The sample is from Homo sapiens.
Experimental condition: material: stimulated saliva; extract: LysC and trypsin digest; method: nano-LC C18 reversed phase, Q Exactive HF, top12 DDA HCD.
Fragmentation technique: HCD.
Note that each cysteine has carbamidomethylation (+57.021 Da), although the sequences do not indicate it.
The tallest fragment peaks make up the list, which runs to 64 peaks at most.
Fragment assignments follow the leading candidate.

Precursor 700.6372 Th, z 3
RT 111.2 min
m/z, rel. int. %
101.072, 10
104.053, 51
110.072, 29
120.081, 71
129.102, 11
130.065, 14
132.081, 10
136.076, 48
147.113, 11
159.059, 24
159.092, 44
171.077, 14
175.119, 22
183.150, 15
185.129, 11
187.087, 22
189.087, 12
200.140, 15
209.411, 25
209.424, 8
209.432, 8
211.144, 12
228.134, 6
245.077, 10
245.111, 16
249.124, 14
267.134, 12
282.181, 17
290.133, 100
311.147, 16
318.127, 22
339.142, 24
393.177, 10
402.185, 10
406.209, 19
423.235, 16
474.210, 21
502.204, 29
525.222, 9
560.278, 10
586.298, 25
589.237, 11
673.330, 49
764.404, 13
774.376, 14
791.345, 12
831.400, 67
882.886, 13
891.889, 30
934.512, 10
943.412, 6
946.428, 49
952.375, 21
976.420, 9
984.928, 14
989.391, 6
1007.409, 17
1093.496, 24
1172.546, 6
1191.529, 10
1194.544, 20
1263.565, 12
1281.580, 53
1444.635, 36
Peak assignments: 175.119 = y1 +R; 423.235 = y3 +TF; 586.298 = y4 +Y; 673.330 = y5 +S; 774.376 = y6 +T; 831.400 = y7 +G; 946.428 = y8 +D; 1093.496 = y9 +F; 1194.544 = y10 +T; 1281.580 = y11 +S; 1444.635 = y12 +Y; 791.345 = y13 2+ +H; 891.889 = y16 2+ +GGS; 984.928 = y17 2+ +W; 318.127 = b2 +MW; 1007.409 = b9; 406.209 = y3-NH3; 1263.565 = y11-H2O; 882.886 = y16-H2O 2+; 976.420 = y17-NH3 2+; 989.391 = b9-H2O; 290.133 = a2; 171.077 = int. ST-H2O; 189.087 = int. ST; 249.124 = int. TF; 339.142 = int. GGSH; 104.053 = M immonium; 110.072 = H immonium; 120.081 = F immonium; 136.076 = Y immonium; 159.092 = W immonium
Plausible peptides:
#1 MWGGSHYSTFDGTSYTFR, probability 0.99
Modified residues: none; Theoretical neutral mass: 2098.8843 Da; Mass error: +2.6 ppm; Bonds covered: 14 of 17; From protein: Mucin-5B (MUC5B, Q9HC84); Protein positions: 5077-5094; Residues whose order the peaks leave open: G3-S5, T16-F17